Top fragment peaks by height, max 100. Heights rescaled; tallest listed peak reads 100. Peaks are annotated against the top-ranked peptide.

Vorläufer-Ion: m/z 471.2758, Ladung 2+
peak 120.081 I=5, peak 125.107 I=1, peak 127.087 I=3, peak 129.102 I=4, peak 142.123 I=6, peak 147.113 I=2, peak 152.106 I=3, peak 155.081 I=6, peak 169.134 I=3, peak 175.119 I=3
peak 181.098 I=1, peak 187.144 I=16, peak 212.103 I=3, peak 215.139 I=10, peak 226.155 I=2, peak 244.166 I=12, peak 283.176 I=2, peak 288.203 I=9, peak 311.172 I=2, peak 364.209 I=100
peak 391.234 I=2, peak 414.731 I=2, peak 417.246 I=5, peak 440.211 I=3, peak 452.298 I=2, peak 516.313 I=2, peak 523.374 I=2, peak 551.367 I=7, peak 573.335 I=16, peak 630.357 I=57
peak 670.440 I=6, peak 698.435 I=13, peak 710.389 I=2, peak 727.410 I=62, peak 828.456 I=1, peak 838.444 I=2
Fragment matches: 175.119 -> y1 +R, 288.203 -> y2 +L, 417.246 -> y3 +E, 516.313 -> y4 +V, 573.335 -> y5 +G, 630.357 -> y6 +G, 727.410 -> y7 +P, 364.209 -> y7^2, 828.456 -> y8 +T, 414.731 -> y8^2, 215.139 -> b2 +LT, 710.389 -> y7-NH3, 187.144 -> a2, 127.087 -> internal-PG-CO, 155.081 -> internal-PG, 212.103 -> internal-PGG, 311.172 -> internal-PGGV, 440.211 -> internal-PGGVE
Peptide: LTPGGVELR - 0.99
Modified residues: none
Molecular formula: C41H72N12O13
Another precursor seems to contribute: RVPVVFPK [z=2] - 147.113 -> y1, 244.166 -> y2, 391.234 -> y3, 452.298 -> b4, 551.367 -> b5, 698.435 -> b6

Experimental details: Source species: Akkermansia muciniphila ATCC BAA-835. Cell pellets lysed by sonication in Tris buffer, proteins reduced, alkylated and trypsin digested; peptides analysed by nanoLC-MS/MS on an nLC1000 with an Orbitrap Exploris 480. Recorded for this sample: strain: MucT (ATCC BAA-835); material: cells; medium: basal medium; treatment: vehicle control; time: 21 h. The protease used was trypsin. For these measurements the instrument was Orbitrap Exploris 480 and fragmentation was done by HCD.